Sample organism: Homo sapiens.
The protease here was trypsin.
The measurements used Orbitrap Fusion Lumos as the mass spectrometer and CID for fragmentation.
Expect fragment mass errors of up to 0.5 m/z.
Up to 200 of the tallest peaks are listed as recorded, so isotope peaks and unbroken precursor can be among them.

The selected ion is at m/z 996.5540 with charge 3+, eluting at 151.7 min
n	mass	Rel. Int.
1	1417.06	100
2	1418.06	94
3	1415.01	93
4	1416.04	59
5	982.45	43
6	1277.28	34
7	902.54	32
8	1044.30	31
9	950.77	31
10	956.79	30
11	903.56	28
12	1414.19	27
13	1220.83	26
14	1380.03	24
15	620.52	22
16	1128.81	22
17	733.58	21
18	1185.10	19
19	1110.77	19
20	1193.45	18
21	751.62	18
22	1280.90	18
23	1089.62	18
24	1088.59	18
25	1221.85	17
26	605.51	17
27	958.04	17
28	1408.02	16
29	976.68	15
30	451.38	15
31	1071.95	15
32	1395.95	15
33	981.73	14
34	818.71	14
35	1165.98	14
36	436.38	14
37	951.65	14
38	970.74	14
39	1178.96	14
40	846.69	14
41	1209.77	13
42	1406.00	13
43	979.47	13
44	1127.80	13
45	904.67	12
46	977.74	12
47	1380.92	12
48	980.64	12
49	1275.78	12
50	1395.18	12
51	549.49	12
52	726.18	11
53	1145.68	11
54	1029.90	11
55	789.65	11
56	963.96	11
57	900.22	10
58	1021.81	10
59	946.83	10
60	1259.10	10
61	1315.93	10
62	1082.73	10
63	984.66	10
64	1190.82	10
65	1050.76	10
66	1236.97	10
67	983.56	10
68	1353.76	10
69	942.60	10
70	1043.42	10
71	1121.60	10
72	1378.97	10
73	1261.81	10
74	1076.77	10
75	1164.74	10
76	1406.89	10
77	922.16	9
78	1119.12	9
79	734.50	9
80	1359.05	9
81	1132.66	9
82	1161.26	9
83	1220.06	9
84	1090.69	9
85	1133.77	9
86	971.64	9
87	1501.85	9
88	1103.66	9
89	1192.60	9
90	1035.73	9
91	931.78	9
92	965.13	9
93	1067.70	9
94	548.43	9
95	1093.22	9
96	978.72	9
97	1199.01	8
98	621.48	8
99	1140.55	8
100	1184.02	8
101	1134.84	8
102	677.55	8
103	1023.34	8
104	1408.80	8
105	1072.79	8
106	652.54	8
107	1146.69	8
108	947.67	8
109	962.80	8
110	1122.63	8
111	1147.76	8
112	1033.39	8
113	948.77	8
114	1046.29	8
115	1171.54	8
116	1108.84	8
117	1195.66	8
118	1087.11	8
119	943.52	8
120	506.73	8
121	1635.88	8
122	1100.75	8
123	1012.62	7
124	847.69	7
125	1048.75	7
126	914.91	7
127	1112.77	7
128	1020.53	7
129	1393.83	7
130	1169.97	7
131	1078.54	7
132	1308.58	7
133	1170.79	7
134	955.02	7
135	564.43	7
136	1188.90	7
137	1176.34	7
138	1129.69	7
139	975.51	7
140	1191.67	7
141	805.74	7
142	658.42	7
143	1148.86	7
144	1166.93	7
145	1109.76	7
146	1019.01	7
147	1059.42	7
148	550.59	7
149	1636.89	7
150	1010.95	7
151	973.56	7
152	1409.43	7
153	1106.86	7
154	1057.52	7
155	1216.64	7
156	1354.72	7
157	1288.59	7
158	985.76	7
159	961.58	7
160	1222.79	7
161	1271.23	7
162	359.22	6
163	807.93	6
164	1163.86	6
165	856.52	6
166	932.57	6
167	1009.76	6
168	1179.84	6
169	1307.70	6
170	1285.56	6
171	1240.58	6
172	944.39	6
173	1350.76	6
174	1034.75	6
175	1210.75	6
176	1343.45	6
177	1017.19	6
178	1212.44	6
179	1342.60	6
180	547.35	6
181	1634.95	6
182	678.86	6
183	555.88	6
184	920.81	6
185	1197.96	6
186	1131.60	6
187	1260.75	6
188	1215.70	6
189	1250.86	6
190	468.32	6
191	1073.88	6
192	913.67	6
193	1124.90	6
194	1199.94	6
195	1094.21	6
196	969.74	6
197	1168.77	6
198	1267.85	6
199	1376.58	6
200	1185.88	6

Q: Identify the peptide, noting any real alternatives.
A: [+304.2071]-MIAILTENYGGK[+304.2071]WPFWLSPR
Confidence in the match: very strong, 99%

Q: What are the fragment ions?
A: 359.22 y3; 658.42 y5; 902.54 y7; 1088.59 y8; 789.65 y10++; 1634.95 y11; 956.79 y13++; 1071.95 y15++; 436.38 b1; 549.49 b2; 620.52 b3; 733.58 b4; 846.69 b5; 1076.77 b7; 1190.82 b8; 1353.76 b9; 950.77 b12++; 1165.98 b15++; 1259.10 b16++; 1359.05 b18++; 621.48 b3 13C; 847.69 b5 13C; 1191.67 b8 13C; 1354.72 b9 13C; 1635.88 y11 13C

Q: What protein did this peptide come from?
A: Threonine--tRNA ligase 1, cytoplasmic (TARS1, P26639), residues 600 to 619.

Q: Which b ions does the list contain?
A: b1, b2, b3, b4, b5, b7, b8, b9, b12, b15, b16 and b18.